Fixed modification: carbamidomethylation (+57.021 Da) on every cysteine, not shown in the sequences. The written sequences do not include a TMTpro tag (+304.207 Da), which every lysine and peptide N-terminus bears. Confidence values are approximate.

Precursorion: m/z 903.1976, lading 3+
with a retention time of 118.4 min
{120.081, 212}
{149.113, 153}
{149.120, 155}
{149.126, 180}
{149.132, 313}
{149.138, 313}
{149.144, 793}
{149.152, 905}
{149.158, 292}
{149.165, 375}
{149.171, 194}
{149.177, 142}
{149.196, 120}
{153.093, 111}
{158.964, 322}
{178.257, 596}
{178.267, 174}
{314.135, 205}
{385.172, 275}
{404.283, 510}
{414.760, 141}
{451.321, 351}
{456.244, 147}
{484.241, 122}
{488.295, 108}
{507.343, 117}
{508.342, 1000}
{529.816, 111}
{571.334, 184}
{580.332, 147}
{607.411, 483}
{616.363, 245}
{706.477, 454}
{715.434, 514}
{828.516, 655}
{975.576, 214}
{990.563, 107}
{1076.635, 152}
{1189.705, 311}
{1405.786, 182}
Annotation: y1 +K 451.32, y2 +G 508.34, y3 +V 607.41, y4 +V 706.48, y9 1189.71, b1 +V 404.28, b3 +PD 616.36, b4 +V 715.43, b5 +L 828.52, b6 +F 975.58, b7 +T 1076.64, b10 +TID 1405.79, internal PTD 314.14, internal PTDA 385.17, internal PTDAV 484.24, imm(F) 120.08
Proposed peptides:
  VPDVLFTTIDLPTDAVVVGK - very strong
Chemical formula: C113[13C]14H209N23[15N]4O36; Precursor error: +0.2 ppm; Matched intensity: 49%; Source protein: C2 domain-containing protein 5 (C2cd5, Q7TPS5); Precursor neutral mass: 2706.571 Da

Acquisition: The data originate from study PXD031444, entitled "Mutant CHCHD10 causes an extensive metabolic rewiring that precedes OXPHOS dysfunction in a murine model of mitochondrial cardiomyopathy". The sample comes from Mus musculus. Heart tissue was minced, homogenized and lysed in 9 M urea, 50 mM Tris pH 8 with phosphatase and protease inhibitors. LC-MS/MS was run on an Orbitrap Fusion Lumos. For digestion, trypsin was used. The fragmentation method was HCD, and the measurements were made on Orbitrap Fusion Lumos.